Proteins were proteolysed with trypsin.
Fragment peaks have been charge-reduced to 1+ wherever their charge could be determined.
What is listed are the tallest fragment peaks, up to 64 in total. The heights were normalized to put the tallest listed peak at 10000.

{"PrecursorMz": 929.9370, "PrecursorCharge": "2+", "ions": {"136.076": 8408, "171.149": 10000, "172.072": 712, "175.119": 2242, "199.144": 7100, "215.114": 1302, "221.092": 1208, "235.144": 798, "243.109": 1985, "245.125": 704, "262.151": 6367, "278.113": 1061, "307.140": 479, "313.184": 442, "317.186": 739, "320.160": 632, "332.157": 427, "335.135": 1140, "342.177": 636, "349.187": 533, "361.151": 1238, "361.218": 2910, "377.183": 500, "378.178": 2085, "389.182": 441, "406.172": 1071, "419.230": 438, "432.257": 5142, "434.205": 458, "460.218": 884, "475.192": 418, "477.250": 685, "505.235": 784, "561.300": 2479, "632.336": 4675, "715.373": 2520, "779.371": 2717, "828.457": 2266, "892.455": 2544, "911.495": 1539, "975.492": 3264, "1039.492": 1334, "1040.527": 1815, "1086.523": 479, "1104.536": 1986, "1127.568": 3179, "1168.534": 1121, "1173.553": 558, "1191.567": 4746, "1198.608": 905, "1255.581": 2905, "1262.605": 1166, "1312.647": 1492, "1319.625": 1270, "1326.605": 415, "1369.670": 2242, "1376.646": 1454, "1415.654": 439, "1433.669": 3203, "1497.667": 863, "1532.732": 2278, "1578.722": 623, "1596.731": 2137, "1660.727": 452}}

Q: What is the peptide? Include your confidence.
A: VVYGGGASEM[Oxidation]LM[Oxidation]AEAVSR
ID confidence: 99%

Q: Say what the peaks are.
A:
* 136.076 = Imm-Y
* 171.149 = a2
* 172.072 = internal GGG
* 175.119 = y1
* 199.144 = b2
* 221.092 = internal YG
* 243.109 = internal GGGA
* 245.125 = y2-NH3
* 262.151 = y2
* 278.113 = internal YGG
* 320.160 = internal VYG
* 335.135 = internal YGGG
* 361.218 = y3
* 377.183 = internal VYGG
* 419.230 = b4
* 432.257 = y4
* 561.300 = y5
* 632.336 = y6
* 715.373 = y7-CH4SO
* 779.371 = y7
* 828.457 = y8-CH4SO
* 892.455 = y8
* 975.492 = y9-CH4SO
* 1039.492 = y9
* 1104.536 = y10-CH4SO
* 1168.534 = y10
* 1191.567 = y11-CH4SO
* 1262.605 = y12-CH4SO
* 1319.625 = y13-CH4SO
* 1326.605 = y12
* 1376.646 = y14-CH4SO
* 1433.669 = y15-CH4SO
* 1497.667 = y15
* 1596.731 = y16-CH4SO
* 1660.727 = y16

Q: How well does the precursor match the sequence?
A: The calculated m/z equals 929.9373; accordingly, the error equals -0.3 ppm.

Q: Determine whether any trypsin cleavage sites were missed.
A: None present.